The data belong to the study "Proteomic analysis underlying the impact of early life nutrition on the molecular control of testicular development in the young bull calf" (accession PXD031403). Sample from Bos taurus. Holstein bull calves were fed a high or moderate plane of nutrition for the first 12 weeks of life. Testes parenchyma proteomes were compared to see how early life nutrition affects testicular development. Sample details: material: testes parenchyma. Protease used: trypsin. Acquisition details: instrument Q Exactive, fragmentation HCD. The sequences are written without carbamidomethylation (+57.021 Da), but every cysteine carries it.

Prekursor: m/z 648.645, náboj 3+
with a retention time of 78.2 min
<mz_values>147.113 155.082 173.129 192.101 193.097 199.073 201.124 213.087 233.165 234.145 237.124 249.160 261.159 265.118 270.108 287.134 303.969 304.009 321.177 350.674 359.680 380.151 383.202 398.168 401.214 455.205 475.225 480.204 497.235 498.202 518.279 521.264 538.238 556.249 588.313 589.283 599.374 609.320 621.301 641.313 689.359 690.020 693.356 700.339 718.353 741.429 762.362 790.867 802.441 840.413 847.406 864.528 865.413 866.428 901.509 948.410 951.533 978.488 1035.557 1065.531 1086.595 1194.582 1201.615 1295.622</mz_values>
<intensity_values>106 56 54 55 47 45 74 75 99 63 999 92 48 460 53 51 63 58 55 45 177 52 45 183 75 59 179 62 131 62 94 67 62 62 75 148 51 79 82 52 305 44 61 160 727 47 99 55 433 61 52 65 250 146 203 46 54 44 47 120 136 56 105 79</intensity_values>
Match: TYVGPMTESLFPGYH(+15.99)TK
P(correct): 0.60
Other candidates: TYVGPMTESLFP(+15.99)GYHTK 0.15
The peaks do not settle the modification site.
Ion assignments, taking the likeliest candidate:
- y(1), 147.113
- int GP, 155.082
- int SL-CO, 173.129
- int SL, 201.124
- int LF-CO, 233.165
- a(2), 237.124
- int LF, 261.159
- b(2), 265.118
- y(6)-H2O++, 350.674
- y(6)++, 359.680
- y(3)-H2O, 383.202
- y(3), 401.214
- y(10)-NH3++, 589.283
- y(5), 621.301
- y(6)-H2O, 700.339
- y(6), 718.353
- y(13)++, 762.362
- y(14)++, 790.867
- y(15)++, 840.413
- y(7)-H2O, 847.406
- y(7), 865.413
- b(9)-H2O, 948.410
- y(8), 978.488
- y(9), 1065.531
- y(10), 1194.582
- y(11), 1295.622